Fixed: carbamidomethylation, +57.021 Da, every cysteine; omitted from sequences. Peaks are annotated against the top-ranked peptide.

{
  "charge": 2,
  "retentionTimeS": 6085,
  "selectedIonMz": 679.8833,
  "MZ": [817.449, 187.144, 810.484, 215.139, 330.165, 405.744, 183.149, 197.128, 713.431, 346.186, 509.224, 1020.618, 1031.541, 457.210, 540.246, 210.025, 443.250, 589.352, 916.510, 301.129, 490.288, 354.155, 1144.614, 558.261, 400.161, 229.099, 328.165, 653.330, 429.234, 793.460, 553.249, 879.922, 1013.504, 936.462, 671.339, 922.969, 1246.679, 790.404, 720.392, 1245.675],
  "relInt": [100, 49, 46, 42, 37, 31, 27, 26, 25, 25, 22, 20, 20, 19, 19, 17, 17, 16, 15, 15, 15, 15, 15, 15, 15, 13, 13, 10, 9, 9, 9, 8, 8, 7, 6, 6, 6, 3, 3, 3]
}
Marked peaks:
490.288: y4
589.352: y5 +V
720.392: y6 +M
817.449: y7 +P
916.510: y8 +V
1031.541: y9 +D
1144.614: y10 +L
1245.675: y11 +T
215.139: b2 +IT
443.250: b4 +LD
197.128: b2-18
187.144: a2
229.099: internal PM
330.165: internal TLD
429.234: internal TLDV
457.210: internal PMVE
558.261: internal PMVET
671.339: internal PMVETL
Call: ITLDVPMVETLK
ID confidence: very strong
Modifications: none; Molecular formula: C61H107N13O19S; Calculated mass: 1357.7527 Da; Protein: Apolipoprotein B-100 (LOC106571178, A0A1S3M854); Measured neutral mass: 1357.752 Da; Stretches of unproven order: E9-K12

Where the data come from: Biological source: Salmo salar. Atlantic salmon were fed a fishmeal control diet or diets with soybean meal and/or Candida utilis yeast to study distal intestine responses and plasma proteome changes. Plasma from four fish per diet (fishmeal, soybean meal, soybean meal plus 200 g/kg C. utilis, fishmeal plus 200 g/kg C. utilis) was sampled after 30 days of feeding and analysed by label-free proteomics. Plasma diluted to 40 µg protein, in-solution trypsin digestion, ZipTip C18 cleanup; nanoLC on 50 cm Acclaim PepMap C18 coupled to Q Exactive, DDA top-10 HCD, label-free MS1 quantification with MaxQuant. Recorded for this sample: material: blood plasma. Enzyme used for proteolysis: trypsin. MS used: Q Exactive.